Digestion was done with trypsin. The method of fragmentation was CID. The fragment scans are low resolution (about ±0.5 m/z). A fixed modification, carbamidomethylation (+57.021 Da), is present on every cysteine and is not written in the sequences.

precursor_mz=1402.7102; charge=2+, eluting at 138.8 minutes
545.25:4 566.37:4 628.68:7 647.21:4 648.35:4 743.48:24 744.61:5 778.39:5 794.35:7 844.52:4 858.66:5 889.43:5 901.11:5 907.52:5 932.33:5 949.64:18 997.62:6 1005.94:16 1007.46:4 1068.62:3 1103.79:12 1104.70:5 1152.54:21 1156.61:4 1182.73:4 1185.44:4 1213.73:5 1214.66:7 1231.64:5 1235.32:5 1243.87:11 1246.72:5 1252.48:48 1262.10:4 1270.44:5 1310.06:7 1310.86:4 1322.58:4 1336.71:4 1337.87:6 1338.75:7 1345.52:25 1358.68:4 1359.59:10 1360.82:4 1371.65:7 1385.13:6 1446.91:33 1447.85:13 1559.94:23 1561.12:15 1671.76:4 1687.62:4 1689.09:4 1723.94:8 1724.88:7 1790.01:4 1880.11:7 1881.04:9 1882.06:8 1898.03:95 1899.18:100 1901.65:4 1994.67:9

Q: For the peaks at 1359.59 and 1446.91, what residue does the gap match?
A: Gap: 87.32 | Match: serine (S) | Residue mass: 87.03

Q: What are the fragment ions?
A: 628.68 (y5) | 743.48 (y6) | 858.66 (y7) | 1103.79 (y9) | 1231.64 (y10) | 1359.59 (y11) | 1446.91 (y12) | 1559.94 (y13) | 844.52 (y14++) | 901.11 (y15++) | 1898.03 (y16) | 949.64 (y16++) | 1005.94 (y17++) | 1152.54 (y19++) | 1252.48 (y21++) | 1345.52 (y23++) | 794.35 (b7) | 907.52 (b8) | 1358.68 (b12) | 1213.73 (y10-H2O) | 1214.66 (y10-NH3) | 1880.11 (y16-H2O) | 1881.04 (y16-NH3) | 647.21 (b6-H2O) | 889.43 (b8-H2O) | 744.61 (y6 isotope) | 1104.70 (y9 isotope) | 1447.85 (y12 isotope) | 1561.12 (y13 isotope) | 1882.06 (y16-NH3 isotope) | 1899.18 (y16 isotope)

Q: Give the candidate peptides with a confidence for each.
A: DADSLYEIPLQLSQQNMDDIVIKR
Confidence: 99%